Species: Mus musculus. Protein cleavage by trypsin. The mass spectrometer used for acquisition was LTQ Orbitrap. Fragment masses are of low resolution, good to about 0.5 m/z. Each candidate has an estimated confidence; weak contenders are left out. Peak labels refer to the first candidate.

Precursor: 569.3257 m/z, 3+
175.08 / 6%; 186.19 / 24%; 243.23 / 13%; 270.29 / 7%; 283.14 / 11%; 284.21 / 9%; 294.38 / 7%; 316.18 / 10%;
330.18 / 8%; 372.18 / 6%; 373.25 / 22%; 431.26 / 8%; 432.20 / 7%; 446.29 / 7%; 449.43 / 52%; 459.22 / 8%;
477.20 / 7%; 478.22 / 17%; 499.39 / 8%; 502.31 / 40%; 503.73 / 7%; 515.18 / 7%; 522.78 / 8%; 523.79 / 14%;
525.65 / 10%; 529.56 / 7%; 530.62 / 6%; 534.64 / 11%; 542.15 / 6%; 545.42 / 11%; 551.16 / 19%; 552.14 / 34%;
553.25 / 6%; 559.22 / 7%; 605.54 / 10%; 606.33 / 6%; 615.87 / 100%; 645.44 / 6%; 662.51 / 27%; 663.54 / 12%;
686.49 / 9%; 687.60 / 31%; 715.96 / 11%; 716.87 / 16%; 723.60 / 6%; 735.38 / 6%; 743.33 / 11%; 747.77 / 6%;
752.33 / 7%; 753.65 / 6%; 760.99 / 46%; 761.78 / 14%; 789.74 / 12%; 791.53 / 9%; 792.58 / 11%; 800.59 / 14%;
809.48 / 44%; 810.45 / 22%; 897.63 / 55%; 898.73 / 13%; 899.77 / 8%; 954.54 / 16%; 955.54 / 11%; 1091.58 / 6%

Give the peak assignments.
175.08 y1
373.25 y3
502.31 y4
800.59 y7
897.63 y8
449.43 y8++
522.78 y9++
687.60 y12++
760.99 y13++
186.19 b1
662.51 b5
809.48 b6
1091.58 b9
716.87 b12++
316.18 b2-NH3
645.44 b5-NH3
791.53 b6-H2O
663.54 b5 13C
810.45 b6 13C
898.73 y8 13C

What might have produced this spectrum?
- (cam)-KFESLFPGKLEVVR	90%

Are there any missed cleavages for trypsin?
2: after K1 and K9.